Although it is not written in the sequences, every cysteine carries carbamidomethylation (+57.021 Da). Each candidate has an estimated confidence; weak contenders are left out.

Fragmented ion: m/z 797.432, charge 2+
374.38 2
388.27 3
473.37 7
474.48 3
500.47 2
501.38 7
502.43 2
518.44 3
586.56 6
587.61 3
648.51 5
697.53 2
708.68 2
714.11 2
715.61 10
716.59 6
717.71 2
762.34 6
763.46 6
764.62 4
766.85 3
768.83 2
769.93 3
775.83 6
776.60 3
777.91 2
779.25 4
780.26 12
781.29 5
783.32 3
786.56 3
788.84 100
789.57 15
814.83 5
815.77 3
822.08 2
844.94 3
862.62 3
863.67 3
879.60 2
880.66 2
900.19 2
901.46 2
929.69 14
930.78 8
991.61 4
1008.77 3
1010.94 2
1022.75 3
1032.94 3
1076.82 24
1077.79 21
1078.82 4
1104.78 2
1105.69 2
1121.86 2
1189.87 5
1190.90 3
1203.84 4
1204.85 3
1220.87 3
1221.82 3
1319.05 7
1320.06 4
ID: QFEIFDVELVQVK
Match probability: 99%
Modifications: none
Share of listed intensity explained: 64%
Bond coverage: 8 of 12
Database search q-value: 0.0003
Order not fixed by the main ion series: Q1-E3, Q11-K13
Ion assignments: precursor-18^2+ = 788.84 | y9 = 1076.82 | y8 = 929.69 | b6 = 780.26 | y6 = 715.61 | y8 isotope = 930.78 | y4 = 473.37 | b4-17 = 501.38 | y5 = 586.56 | b6 isotope = 781.29 | b5-17 = 648.51 | y10 = 1189.87 | b8-17 = 991.61 | b10-17 = 1203.84 | b3-17 = 388.27 | b10 = 1220.87 | b10-17 isotope = 1204.85 | b10 isotope = 1221.82 | b4 = 518.44 | b7-17 = 862.62 | y5 isotope = 587.61 | y10 isotope = 1190.90 | b8 = 1008.77 | y4 isotope = 474.48 | y6-18 = 697.53 | b4-17 isotope = 502.43 | b9-17 = 1104.78 | b7 = 879.60 | y3 = 374.38 | b4-18 = 500.47 | b9 = 1121.86

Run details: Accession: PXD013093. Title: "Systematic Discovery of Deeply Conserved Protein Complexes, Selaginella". The sample derives from Selaginella moellendorffii. Conditions of this sample: run type: fraction series; material: green tissue; extract: native protein extract, size exclusion chromatography; fraction: SEC fraction 30. The sample was digested using trypsin. Analysis was carried out on Orbitrap Fusion Lumos. Low-resolution MS/MS; allow 0.5 m/z on fragment masses.